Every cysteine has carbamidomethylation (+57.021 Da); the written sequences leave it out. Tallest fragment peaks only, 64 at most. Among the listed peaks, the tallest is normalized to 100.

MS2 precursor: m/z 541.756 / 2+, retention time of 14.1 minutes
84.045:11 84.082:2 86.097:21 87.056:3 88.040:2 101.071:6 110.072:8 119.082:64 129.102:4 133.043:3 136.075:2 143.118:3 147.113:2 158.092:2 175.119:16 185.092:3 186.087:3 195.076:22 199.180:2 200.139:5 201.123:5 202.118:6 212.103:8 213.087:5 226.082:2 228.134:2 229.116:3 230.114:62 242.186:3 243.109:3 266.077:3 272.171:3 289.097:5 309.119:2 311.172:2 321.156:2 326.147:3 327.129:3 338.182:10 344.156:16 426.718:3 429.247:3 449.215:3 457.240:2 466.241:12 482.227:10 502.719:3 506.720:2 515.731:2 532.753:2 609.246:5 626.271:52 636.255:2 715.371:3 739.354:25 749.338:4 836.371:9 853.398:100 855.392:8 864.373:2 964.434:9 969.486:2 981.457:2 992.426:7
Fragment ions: 175.119: y1, 338.182: y2, 466.241: y3, 626.271: y4, 739.354: y5, 853.398: y6, 981.457: y7, 230.114: b2, 344.156: b3, 457.240: b4, 158.092: y1-NH3, 321.156: y2-NH3, 449.215: y3-NH3, 609.246: y4-NH3, 836.371: y6-NH3, 964.434: y7-NH3, 212.103: b2-H2O, 213.087: b2-NH3, 326.147: b3-H2O, 327.129: b3-NH3, 202.118: a2, 429.247: a4, 532.753: precursor-H2O 2+, 200.139: internal-NI-CO, 228.134: internal-NI, 243.109: internal-QN, 289.097: internal-CQ, 84.045: Q-NH3 immonium, 86.097: L/I immonium, 87.056: N immonium, 101.071: Q immonium, 133.043: C(cam) immonium, 136.075: Y immonium
Assignment: TQNICQYR
Estimated confidence: firm
Share of listed intensity explained: 69%
Backbone bonds with an ion: 7 of 7
Source protein: Cell cycle and apoptosis regulator protein 2 (CCAR2, Q8N163)
Residues: 750-757
Organism: Homo sapiens
Precursor neutral mass: 1081.497 Da
Stretches of unproven order: none

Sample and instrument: Species: Homo sapiens. Sample details: run type: fraction series; strain: Hep3B; material: cells; health: hepatocellular carcinoma; method: Q Exactive, data-dependent LC-MS/MS; fraction: fraction 20. For these spectra the fragmentation method was HCD.